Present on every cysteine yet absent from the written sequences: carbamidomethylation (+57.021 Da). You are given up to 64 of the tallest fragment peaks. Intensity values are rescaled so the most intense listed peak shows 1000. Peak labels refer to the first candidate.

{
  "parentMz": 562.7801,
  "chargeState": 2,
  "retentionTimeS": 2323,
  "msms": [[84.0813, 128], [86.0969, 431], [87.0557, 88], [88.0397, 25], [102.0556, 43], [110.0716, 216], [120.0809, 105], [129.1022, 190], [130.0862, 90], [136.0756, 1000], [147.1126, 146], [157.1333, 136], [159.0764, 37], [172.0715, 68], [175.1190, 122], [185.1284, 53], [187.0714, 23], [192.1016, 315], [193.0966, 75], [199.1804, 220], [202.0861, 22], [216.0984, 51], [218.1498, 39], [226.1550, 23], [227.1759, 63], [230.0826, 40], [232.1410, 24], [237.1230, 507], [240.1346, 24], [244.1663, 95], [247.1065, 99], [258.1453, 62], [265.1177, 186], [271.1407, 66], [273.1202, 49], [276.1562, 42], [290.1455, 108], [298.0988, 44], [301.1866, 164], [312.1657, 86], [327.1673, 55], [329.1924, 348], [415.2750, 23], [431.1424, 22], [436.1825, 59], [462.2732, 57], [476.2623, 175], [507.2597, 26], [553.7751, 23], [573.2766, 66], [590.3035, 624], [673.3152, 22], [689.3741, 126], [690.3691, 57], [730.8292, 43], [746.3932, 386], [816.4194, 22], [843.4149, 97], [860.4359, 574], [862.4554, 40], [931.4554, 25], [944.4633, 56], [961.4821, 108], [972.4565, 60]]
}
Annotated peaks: N immonium 87.06, F immonium 120.08, Y immonium 136.08, int(NG) 172.07, y1 175.12, int(TN) 216.10, y2 232.14, a2 237.12, b2-H2O 247.11, b2 265.12, int(NGV) 271.14, int(TNG) 273.12, y3-NH3 312.17, y3 329.19, b4 436.18, y4 476.26, precursor-H2O²⁺ 553.78, y5-NH3 573.28, y5 590.30, y6 689.37, y7 746.39, y8-NH3 843.41, y8 860.44, y9-NH3 944.46, y9 961.48
Top candidate: YTNGVNFPGR (0.99)
Mods: none
Chemical formula: C50H73N15O15
Calculated mass: 1123.5411 Da
Precursor error: +4.1 ppm
Intensity explained: 61%
Backbone bonds with an ion: 9 of 9
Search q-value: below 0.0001
Precursor neutral mass: 1123.546 Da
Order not fixed by the main ion series: none

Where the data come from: Sample origin: Nasonia vitripennis. The enzyme used for digestion was trypsin. Data acquired on Q Exactive HF.